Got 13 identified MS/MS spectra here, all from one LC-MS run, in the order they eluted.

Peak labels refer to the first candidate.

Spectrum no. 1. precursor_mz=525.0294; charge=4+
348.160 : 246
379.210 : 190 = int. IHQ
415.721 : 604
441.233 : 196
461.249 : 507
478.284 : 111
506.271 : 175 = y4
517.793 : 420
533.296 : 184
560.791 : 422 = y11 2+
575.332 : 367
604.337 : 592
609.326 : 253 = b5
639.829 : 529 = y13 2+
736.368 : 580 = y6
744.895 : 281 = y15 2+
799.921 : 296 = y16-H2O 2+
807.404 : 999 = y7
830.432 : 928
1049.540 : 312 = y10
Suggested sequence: VMIHQPLGTAGGKATEMSIR, 90%
Modified residues: none | Share of listed intensity explained: 49% | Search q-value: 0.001 | Precursor neutral mass: 2096.088 Da

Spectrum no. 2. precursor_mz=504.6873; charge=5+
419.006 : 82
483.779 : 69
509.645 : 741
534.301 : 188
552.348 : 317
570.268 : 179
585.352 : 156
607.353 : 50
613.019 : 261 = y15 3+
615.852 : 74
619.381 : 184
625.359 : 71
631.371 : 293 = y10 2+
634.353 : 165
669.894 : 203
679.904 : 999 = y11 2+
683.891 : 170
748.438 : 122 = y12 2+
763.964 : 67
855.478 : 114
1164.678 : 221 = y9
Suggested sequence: VLQNDIDLLHPPPELEKRKHK, 90%
Modified residues: none | Share of listed intensity explained: 40% | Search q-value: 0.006 | Precursor neutral mass: 2518.400 Da

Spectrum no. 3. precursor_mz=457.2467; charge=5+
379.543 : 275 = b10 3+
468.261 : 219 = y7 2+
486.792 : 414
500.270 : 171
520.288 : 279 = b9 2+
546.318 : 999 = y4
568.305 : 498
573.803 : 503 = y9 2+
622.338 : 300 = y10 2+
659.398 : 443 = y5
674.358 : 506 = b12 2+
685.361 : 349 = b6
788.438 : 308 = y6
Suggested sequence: TQRGIEKPEPPNFEIGWKR, 90%
Modified residues: none | Share of listed intensity explained: 79% | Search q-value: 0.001 | Precursor neutral mass: 2281.197 Da

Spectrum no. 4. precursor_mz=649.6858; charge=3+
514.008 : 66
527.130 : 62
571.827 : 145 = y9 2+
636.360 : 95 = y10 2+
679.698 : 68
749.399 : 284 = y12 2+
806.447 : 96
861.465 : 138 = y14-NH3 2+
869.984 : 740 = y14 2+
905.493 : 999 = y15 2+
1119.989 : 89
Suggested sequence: HAQLPEEARELEKQLR, 90%
Modified residues: none | Share of listed intensity explained: 86% | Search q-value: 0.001 | Precursor neutral mass: 1946.036 Da

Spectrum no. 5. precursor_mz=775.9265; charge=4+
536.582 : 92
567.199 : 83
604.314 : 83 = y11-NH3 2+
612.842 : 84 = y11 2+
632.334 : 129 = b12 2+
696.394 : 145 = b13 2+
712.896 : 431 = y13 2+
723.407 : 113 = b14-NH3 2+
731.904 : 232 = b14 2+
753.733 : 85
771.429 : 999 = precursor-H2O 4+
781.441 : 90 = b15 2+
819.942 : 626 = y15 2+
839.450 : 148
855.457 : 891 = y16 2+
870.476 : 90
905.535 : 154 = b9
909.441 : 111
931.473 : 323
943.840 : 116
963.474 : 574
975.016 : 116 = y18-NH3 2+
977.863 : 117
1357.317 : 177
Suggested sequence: VAVGSRVVHTEQKAVDSLPLPRPSSSEVR, 90%
Modified residues: none | Share of listed intensity explained: 68% | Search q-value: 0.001 | Precursor neutral mass: 3099.677 Da

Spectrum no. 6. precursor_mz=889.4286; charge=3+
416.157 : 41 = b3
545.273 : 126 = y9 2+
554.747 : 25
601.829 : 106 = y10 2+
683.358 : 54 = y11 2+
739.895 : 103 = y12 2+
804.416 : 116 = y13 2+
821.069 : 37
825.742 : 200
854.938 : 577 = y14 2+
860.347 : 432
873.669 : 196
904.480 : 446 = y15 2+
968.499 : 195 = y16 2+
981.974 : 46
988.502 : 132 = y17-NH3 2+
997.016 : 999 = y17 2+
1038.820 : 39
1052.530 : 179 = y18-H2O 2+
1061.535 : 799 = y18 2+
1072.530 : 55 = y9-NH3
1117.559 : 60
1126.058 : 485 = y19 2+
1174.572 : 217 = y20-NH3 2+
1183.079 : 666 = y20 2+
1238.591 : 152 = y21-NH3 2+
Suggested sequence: [Acetyl]-MQNEEGQVTELYIPRKC[Carbamidomethyl]SATNR, 99%
Modified residues: acetylation on the N-terminus and carbamidomethylation on C17 | Share of listed intensity explained: 84% | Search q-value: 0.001 | Precursor neutral mass: 2665.264 Da

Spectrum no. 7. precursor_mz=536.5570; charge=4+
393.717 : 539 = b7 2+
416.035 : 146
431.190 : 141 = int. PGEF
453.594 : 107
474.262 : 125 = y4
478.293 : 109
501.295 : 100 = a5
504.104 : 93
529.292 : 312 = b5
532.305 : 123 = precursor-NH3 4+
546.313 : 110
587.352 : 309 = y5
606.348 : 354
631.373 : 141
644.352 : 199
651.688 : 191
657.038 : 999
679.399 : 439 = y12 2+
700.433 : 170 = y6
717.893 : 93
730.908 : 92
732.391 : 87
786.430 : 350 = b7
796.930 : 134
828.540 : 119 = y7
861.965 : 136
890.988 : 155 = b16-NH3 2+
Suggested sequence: GMRLAKEPGEFVKLLQQAK, 90%
Modified residues: none | Share of listed intensity explained: 49% | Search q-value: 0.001 | Precursor neutral mass: 2142.199 Da

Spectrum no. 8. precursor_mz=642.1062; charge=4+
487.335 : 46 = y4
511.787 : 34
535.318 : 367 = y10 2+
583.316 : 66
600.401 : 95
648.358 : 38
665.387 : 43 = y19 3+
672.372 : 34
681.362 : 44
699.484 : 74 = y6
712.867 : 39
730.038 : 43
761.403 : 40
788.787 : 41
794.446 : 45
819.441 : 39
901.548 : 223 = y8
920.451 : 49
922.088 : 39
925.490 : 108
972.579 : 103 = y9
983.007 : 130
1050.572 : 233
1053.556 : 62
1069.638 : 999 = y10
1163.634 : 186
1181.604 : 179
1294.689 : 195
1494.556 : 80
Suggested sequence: AMIQQPRVPSSGLMPASDVLIRAK, 90%
Modified residues: none | Share of listed intensity explained: 50% | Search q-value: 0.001 | Precursor neutral mass: 2564.396 Da

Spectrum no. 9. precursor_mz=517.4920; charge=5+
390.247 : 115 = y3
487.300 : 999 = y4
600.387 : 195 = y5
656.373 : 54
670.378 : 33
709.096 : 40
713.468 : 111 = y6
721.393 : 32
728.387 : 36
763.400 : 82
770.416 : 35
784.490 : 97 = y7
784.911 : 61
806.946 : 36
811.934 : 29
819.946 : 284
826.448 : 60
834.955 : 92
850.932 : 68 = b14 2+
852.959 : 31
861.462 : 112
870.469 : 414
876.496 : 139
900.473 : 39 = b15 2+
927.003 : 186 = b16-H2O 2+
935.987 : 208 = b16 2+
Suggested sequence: MTLDFHTNKKILEEVAIIPSKR, 90%
Modified residues: none | Share of listed intensity explained: 56% | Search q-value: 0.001 | Precursor neutral mass: 2582.424 Da

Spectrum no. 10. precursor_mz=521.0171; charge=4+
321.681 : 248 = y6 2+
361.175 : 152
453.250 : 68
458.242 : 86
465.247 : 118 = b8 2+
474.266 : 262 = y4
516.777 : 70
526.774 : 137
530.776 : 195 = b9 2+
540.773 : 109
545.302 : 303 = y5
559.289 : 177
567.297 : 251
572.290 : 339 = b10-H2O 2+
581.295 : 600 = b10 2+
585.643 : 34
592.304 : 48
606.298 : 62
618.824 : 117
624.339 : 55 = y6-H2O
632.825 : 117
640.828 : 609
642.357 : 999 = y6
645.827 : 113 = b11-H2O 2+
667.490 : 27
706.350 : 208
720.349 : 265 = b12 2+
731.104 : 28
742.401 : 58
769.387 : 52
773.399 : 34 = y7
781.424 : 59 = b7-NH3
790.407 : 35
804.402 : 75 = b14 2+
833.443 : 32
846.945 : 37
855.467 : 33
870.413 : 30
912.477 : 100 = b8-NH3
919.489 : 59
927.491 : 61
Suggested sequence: IDRRGSLMMTFMPAIGER, 90%
Modified residues: none | Share of listed intensity explained: 58% | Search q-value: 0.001 | Precursor neutral mass: 2080.039 Da

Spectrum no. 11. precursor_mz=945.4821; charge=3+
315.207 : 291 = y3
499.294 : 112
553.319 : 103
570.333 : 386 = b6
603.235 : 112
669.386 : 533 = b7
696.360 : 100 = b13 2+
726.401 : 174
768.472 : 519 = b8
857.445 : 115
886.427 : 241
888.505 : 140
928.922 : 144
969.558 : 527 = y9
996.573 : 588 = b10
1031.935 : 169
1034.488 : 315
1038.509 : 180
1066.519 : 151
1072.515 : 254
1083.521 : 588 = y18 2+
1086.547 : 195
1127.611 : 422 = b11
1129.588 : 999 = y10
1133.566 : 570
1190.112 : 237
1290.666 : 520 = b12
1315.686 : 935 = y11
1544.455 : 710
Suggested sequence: AAGEKLVVLDMYTQWC[Carbamidomethyl]GPC[Carbamidomethyl]KVIAPK, 90%
Modified residues: carbamidomethylation on C16 and carbamidomethylation on C19 | Share of listed intensity explained: 62% | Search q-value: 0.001 | Precursor neutral mass: 2833.424 Da

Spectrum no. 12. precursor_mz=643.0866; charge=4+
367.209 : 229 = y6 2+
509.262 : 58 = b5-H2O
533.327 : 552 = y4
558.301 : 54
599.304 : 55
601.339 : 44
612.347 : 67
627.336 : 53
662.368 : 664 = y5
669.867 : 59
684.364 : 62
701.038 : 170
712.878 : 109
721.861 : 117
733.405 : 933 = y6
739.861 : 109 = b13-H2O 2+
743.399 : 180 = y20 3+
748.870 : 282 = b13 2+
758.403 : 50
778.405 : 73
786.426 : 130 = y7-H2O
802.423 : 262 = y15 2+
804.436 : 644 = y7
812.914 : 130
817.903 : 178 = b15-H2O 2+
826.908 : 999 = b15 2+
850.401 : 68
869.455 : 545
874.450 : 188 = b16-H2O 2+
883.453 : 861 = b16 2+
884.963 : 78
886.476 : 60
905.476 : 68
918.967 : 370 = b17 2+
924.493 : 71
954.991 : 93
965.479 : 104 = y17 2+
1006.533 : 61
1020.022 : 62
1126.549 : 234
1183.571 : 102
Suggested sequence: [Gln->pyro-Glu]-QVMKGLYYGTRESVGLAAEMVKR, 90%
Modified residues: cyclisation to pyroglutamate on the N-terminus | Share of listed intensity explained: 73% | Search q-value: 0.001 | Precursor neutral mass: 2568.317 Da

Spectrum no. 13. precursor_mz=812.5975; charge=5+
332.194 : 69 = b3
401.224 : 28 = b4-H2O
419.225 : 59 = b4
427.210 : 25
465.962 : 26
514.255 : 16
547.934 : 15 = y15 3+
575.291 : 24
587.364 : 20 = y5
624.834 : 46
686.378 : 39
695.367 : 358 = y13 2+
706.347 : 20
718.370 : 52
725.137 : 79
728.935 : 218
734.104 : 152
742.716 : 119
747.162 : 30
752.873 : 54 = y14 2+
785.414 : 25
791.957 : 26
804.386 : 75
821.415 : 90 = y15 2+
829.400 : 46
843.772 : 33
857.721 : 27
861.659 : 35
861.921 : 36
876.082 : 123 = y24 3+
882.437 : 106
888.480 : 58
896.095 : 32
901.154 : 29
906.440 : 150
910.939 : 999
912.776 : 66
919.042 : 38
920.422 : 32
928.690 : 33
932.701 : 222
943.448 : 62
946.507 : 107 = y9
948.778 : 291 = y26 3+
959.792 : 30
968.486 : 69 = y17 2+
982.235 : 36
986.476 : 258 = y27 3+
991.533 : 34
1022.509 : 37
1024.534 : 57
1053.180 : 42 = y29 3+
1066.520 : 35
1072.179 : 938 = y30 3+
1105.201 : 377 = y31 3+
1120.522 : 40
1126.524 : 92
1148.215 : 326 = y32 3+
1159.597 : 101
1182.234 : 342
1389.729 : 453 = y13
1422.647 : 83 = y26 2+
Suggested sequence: FALSPTEVGSLISMGSKDSSEFFHDPSMKSSNAGQVRK, 90%
Modified residues: none | Share of listed intensity explained: 50% | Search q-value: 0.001 | Precursor neutral mass: 4057.951 Da

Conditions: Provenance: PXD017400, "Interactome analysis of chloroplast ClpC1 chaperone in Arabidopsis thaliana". The biological source of the sample is Arabidopsis thaliana. Strep-Tactin XT affinity purification, SDS-PAGE, 6 gel slices per lane, in-gel trypsin digestion, nanoLC C18 100 min gradient, Q Exactive data-dependent MS/MS. The sample: material: rosette leaf, StrepTactin affinity eluate. Proteolysis: trypsin. The instrument in this experiment was Q Exactive.